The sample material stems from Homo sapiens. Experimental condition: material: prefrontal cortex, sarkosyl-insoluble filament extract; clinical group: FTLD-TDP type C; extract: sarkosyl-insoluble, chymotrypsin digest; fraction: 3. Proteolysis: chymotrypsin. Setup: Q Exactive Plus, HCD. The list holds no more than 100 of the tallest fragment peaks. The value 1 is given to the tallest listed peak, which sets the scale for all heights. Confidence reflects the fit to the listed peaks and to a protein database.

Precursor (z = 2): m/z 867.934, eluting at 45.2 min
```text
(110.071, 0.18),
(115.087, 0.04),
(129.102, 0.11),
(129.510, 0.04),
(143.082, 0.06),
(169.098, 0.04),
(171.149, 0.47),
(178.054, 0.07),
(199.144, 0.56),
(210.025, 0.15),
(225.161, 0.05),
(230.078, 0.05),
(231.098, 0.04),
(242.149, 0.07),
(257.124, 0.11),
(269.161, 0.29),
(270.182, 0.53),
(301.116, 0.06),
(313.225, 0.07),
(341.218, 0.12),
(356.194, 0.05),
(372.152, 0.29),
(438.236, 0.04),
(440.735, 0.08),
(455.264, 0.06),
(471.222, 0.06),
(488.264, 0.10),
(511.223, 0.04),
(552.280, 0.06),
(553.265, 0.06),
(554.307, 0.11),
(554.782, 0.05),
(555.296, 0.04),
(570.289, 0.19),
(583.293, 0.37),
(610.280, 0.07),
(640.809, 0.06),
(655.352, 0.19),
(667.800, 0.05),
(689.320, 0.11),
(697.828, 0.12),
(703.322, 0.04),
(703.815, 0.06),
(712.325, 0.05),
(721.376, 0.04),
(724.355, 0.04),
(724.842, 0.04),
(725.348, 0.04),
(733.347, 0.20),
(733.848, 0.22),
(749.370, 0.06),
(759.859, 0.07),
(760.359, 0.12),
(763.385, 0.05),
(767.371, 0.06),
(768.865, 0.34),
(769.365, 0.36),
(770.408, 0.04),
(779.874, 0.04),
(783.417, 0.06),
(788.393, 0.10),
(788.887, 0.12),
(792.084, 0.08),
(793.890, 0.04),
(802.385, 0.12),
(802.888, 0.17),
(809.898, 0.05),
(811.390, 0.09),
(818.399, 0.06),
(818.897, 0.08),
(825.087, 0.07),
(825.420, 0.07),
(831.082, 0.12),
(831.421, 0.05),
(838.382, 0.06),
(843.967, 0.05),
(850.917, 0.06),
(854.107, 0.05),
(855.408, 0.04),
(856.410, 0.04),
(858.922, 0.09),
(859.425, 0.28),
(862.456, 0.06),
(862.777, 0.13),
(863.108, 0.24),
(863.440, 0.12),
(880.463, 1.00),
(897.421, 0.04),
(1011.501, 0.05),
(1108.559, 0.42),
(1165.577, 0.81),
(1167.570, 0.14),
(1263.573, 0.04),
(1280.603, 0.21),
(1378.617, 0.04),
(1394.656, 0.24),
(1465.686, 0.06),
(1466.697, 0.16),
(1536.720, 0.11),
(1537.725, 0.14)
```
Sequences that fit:
#1 VVAANDGPMPQTREHL (99%)
Mods: none
Monoisotopic mass: 1733.8519 Da
Share of listed intensity explained: 78%
Backbone bonds with an ion: 14 of 15
Source protein: Elongation factor Tu, mitochondrial (TUFM, P49411)
Ions assigned: 269.161 = y2 | 554.307 = y4 | 655.352 = y5 | 783.417 = y6 | 880.463 = y7 | 1011.501 = y8 | 1108.559 = y9 | 554.782 = y9 2+ | 1165.577 = y10 | 583.293 = y10 2+ | 1280.603 = y11 | 640.809 = y11 2+ | 1394.656 = y12 | 697.828 = y12 2+ | 1465.686 = y13 | 733.347 = y13 2+ | 1536.720 = y14 | 768.865 = y14 2+ | 818.399 = y15 2+ | 199.144 = b2 | 270.182 = b3 | 341.218 = b4 | 455.264 = b5 | 570.289 = b6 | 724.355 = b8 | 855.408 = b9 | 1466.697 = b14 | 802.385 = b15 2+ | 862.456 = y7-H2O | 863.440 = y7-NH3 | 1263.573 = y11-NH3 | 689.320 = y12-NH3 2+ | 759.859 = y14-H2O 2+ | 760.359 = y14-NH3 2+ | 438.236 = b5-NH3 | 552.280 = b6-H2O | 553.265 = b6-NH3 | 610.280 = b7-NH3 | 838.382 = b9-NH3 | 725.348 = b14-NH3 2+ | 171.149 = a2 | 313.225 = a4 | 858.922 = precursor-H2O 2+ | 859.425 = precursor-NH3 2+ | 115.087 = int(AA-CO) | 143.082 = int(AA) | 230.078 = int(ND) | 242.149 = int(VAA) | 257.124 = int(AAN) | 301.116 = int(AND) | 356.194 = int(VAAN) | 372.152 = int(AAND) | 749.370 = int(PQTREH) | 110.071 = Imm-H | 733.848 = y13 2+ isotope | 769.365 = y14 2+ isotope | 802.888 = b15 2+ isotope | 818.897 = y15 2+ isotope | 1537.725 = y14 isotope